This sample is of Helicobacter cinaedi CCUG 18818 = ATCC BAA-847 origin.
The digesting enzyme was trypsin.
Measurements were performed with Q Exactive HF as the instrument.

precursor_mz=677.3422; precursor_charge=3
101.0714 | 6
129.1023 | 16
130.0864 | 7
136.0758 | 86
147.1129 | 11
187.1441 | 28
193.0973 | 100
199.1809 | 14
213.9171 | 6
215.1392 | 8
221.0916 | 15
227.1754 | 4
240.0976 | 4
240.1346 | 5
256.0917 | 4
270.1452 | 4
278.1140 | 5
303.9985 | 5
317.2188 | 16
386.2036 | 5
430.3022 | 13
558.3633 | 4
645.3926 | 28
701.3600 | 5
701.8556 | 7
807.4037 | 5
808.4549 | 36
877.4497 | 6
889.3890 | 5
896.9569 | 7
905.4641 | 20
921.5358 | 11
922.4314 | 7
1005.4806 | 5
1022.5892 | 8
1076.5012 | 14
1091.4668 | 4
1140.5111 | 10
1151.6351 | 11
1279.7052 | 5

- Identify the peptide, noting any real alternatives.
  GYGSEQEKETLYSQLGIK
Estimated confidence: very strong, 99%

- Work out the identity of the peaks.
  193.0973  a(2)
136.0758  Y immonium
808.4549  y(7)
187.1441  int(TL-CO)
645.3926  y(6)
905.4641  y(16)++
317.2188  y(3)
129.1023  y(1)-H2O
221.0916  b(2)
430.3022  y(4)
1151.6351  y(10)
921.5358  y(8)
147.1129  y(1)
1022.5892  y(9)
215.1392  int(TL)
896.9569  y(16)-NH3++
130.0864  y(1)-NH3
101.0714  Q immonium
386.2036  int(QEK)
278.1140  b(3)
1091.4668  b(10)-H2O
558.3633  y(5)

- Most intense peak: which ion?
  For m/z 193.0973, the assignment is a(2): the first 2 residues (GY), charge 1+, minus CO.